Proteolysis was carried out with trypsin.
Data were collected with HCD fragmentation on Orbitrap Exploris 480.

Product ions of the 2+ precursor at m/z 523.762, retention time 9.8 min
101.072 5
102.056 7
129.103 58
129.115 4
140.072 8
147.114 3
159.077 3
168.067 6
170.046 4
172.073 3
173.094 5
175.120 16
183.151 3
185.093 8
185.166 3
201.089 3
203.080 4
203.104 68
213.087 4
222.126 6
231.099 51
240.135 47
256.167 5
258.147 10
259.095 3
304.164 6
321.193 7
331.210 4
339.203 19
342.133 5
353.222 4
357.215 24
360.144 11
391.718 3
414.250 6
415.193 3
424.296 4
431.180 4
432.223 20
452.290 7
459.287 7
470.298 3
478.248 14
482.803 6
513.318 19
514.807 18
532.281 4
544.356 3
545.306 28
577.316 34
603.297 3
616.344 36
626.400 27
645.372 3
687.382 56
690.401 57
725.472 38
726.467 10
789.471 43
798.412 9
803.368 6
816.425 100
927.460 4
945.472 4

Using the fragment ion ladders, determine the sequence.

With a charge of 2+, the precursor at m/z 523.762 amounts to 1045.509 Da as a neutral molecule.

The y ions, taken from the C-terminus, build up from water plus a proton (19.018):
y1 175.120: +156.102 = R
y2 304.164: +129.044 = E
y3 432.223: +128.059 = Q
y4 545.306: +113.083 = L/I
y5 616.344: +71.038 = A
y6 687.382: +71.038 = A
y7 816.425: +129.043 = E
y8 945.472: +129.047 = E
Beyond the last y ion, up to the whole peptide (MH+): 101.04 = T

Here is the b series, read from the N-terminus and starting from a proton (1.007):
b2 231.099: +230.092 = a mass that would fit E + T, or M + V
b3 360.144: +129.045 = E
b4 431.180: +71.036 = A

Sequence matched: TEEAALQER (theoretical mass 1045.504 Da). Caveat: nothing in these steps tells L from I.

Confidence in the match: 99%
Explained peaks: 101.072 is immonium Q, 102.056 is immonium E, 129.115 is immonium R, 173.094 is EA-28 internal, 175.120 is y1, 201.089 is EA internal, 203.104 is a2, 213.087 is b2-18, 231.099 is b2, 256.167 is AAL internal, 259.095 is EE internal, 304.164 is y2, 342.133 is b3-18, 360.144 is b3, 415.193 is y3-17, 431.180 is b4, 432.223 is y3, 545.306 is y4, 616.344 is y5, 687.382 is y6, 798.412 is y7-18, 816.425 is y7, 927.460 is y8-18, 945.472 is y8